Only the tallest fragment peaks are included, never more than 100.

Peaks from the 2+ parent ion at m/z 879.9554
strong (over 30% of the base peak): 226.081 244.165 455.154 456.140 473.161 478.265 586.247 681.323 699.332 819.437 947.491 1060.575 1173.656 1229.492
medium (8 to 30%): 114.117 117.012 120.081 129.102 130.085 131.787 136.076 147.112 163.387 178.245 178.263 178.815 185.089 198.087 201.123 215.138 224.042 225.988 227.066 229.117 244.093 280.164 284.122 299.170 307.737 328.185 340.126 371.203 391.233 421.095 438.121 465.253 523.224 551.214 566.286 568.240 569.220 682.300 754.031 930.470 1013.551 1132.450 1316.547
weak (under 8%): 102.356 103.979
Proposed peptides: no peptide assigned
Observed mass: 1757.896 Da

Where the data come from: The protease used was trypsin. These are HCD spectra.